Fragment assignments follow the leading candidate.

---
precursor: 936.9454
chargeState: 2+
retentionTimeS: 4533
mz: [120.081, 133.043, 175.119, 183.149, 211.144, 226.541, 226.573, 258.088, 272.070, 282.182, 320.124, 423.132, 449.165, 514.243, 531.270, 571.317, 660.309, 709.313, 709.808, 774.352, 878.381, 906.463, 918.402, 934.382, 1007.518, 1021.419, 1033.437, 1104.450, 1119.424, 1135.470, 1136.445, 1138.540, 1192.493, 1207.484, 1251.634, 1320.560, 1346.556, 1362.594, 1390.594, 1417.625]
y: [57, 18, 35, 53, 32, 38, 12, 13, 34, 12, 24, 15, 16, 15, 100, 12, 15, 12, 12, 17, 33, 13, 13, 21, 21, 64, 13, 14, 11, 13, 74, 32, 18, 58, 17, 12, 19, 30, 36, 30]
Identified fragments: y1 +R = 175.119, y5 = 571.317, y8 +TYA = 906.463, y9 +T = 1007.518, y10 +M = 1138.540, y11 +I = 1251.634
Peptide candidates:
  NSQYEIMTTYAPDALR [0.90]
Mods: none
Monoisotopic mass: 1871.8724 Da
Precursor error: +2.1 ppm
Intensity explained: 12%
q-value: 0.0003
Species: Fervidobacterium changbaicum
Observed mass: 1871.876 Da
Order not fixed by the main ion series: N1-E5, T9-A11, P12-L15

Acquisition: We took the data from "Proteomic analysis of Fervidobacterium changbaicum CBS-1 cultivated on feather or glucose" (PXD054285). Taxon: Fervidobacterium changbaicum. Comparative shotgun proteomics of the thermophilic bacterium Fervidobacterium changbaicum CBS-1 grown anaerobically on chicken feather or glucose as sole carbon source. Cellular proteome and exoproteome were analysed to find enzymes involved in feather keratin degradation. Experimental condition: strain: CBS-1; genome: CP026721. For digestion, trypsin was used. Measurements were performed with Orbitrap Exploris 480 as the instrument.